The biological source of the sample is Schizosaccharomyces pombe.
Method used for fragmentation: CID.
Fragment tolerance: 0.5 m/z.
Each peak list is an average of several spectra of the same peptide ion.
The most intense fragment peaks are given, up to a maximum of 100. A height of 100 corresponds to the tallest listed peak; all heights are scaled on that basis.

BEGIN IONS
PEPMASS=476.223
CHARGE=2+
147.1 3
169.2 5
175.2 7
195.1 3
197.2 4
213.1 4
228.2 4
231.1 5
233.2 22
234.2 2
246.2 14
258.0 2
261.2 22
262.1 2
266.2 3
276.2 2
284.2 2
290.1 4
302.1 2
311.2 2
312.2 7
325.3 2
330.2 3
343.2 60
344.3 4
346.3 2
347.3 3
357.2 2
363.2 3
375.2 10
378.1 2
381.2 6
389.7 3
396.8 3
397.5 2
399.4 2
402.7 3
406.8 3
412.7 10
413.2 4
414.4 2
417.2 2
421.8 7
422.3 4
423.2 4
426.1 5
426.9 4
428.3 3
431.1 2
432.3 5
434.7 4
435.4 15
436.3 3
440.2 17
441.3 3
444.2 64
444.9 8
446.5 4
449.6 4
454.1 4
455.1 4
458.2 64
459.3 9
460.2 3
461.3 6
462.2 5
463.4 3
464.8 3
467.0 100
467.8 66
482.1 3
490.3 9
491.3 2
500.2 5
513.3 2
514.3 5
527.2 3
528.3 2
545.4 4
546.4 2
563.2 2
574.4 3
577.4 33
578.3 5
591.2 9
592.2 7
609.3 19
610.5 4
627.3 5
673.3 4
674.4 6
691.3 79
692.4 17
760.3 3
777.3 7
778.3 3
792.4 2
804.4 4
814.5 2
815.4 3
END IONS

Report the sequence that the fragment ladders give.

The precursor at m/z 476.223 with charge 2+ has a neutral mass of 950.431 Da.

y-ion ladder, read starting at the C-terminus, from H2O plus a proton (19.018):
y1 175.2: +156.2 = R
y2 246.2: +71.0 = A
y3 343.2: +97.0 = P
y4 490.3: +147.1 = a gap consistent with F, or M(+15.99)
y5 577.4: +87.1 = S
y6 691.3: +113.9 = N
y7 804.4: +113.1 = L/I
Remainder from the last y ion to MH+: 147.0 = a gap consistent with F, or M(+15.99)

We read the b series from the N-terminus, starting from a proton (1.007):
b2 261.2: +260.2 = a gap, perhaps E + M, or F + L/I, or L/I + M(+15.99), or P + Y
b3 375.2: +114.0 = N
b(n) 609.3: +234.1 = a stretch of undetermined residues
b(n) 777.3: +168.0 = a gap, perhaps A + P
Difference between MH+ less water and the last b ion: 156.1 = R

From these steps alone: {147.0}LNS{147.1}PAR. L stands for leucine or isoleucine, which have the same mass.

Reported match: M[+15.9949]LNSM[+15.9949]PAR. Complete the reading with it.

147.0 Da is M[+15.9949], whose residues add up to 147.035.
147.1 Da is M[+15.9949], whose residues add up to 147.035.
Peptide mass: 950.431 Da (calculated).

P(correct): 0.99
Assignments:
175.2: y1
246.2: y2
343.2: y3
490.3: y4
577.4: y5
691.3: y6
804.4: y7
261.2: b2
375.2: b3
609.3: b5
777.3: b7
228.2: y2-18
357.2: b3-18
444.2: b4-18
591.2: b5-18
760.3: b7-17
233.2: a2
347.3: a3
467.0: parent-18^2
491.3: y4 isotope
578.3: y5 isotope
692.4: y6 isotope
778.3: b7 isotope